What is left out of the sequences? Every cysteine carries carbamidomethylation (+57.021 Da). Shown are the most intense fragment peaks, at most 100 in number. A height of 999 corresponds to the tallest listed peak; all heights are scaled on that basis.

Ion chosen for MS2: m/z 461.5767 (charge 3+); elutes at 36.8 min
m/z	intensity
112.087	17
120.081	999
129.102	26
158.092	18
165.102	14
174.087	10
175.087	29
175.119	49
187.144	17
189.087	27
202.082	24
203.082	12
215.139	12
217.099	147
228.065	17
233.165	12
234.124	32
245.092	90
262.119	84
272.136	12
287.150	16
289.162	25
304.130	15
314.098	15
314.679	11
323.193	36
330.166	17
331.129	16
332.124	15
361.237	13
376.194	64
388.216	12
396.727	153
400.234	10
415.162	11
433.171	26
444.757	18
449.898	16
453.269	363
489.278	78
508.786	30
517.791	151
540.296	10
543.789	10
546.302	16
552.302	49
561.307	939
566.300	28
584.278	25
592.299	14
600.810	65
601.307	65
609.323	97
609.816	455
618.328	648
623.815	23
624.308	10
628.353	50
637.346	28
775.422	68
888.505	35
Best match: FNSELFRLSGGR, probability 99%
Modifications: none | Molecular formula: C61H95N19O18 | Mass error: -1.4 ppm | Intensity explained: 86% | Neutral mass: 1381.708 Da | Order not shown by the fragments: none
Peak annotations: 120.081 is Imm-F | 561.307 is y(10)++ | 618.328 is y(11)++ | 609.816 is y(11)-NH3++ | 453.269 is y(8)++ | 396.727 is y(7)++ | 517.791 is y(9)++ | 609.323 is y(11)-H2O++ | 245.092 is b(2)-NH3 | 262.119 is b(2) | 489.278 is y(5) | 775.422 is y(7)-NH3 | 376.194 is y(4) | 628.353 is y(6)-NH3 | 175.119 is y(1) | 552.302 is y(10)-H2O++ | 323.193 is y(6)++ | 888.505 is y(8)-NH3 | 234.124 is a(2) | 508.786 is y(9)-H2O++ | 289.162 is y(3) | 202.082 is int. NS | 158.092 is y(1)-NH3 | 444.757 is y(8)-NH3++ | 330.166 is int. SEL | 112.087 is Imm-R-NH3 | 546.302 is int. ELFR | 332.124 is b(3)-NH3 | 272.136 is y(3)-NH3 | 388.216 is y(7)-NH3++ | 314.679 is y(6)-NH3++ | 174.087 is int. NS-CO

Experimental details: Experimental condition: run type: standard. Fragmentation type: HCD. Material: synthetic peptides.